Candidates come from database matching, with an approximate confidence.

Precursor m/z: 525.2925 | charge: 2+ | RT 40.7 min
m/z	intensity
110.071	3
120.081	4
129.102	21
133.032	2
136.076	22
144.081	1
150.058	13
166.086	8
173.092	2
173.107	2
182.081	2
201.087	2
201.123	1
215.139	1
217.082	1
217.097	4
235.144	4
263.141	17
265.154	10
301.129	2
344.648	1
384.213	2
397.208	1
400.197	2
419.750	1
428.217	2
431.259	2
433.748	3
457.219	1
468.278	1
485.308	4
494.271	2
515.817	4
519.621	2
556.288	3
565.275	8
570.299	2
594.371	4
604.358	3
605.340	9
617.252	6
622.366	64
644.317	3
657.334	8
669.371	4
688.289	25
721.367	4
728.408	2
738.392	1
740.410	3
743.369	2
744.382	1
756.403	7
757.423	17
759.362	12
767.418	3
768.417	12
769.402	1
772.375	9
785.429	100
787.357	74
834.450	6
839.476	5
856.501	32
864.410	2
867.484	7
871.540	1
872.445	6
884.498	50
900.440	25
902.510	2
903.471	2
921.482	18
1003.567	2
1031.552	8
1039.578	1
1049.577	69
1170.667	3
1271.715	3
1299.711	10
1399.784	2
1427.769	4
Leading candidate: KSLGVHYVF, 99%
Modified residues: none
Formula: C51H76N12O12
Error: -0.1 ppm
Backbone bonds with an ion: 7 of 8
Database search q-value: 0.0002
From protein: Nuclear prelamin A recognition factor (NARF, Q9UHQ1)
Order not fixed by the main ion series: G4-V5
Ions assigned:
166.086,y1
265.154,y2
428.217,y3
565.275,y4
721.367,y6
834.450,y7
921.482,y8
485.308,b5
622.366,b6
785.429,b7
884.498,b8
903.471,y8-H2O
468.278,b5-NH3
604.358,b6-H2O
605.340,b6-NH3
767.418,b7-H2O
384.213,b7-H2O^2+
433.748,b8-H2O^2+
594.371,a6
856.501,a8
1049.577,parent
201.123,SL internal
235.144,YV-CO internal
263.141,YV internal
301.129,HY internal
400.197,VHY internal
457.219,GVHY internal
110.071,imm H
120.081,imm F
136.076,imm Y

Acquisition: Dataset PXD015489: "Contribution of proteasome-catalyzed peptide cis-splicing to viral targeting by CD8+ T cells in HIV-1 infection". The sample was obtained from Homo sapiens. Sample conditions: strain: C8166; material: T cell line cells; treatment: uninfected; extract: HLA class I-bound peptides (W6/32 immunoprecipitation). No digest: the peptides were measured without adding a protease. Tandem mass spectra were obtained on Orbitrap Fusion Lumos.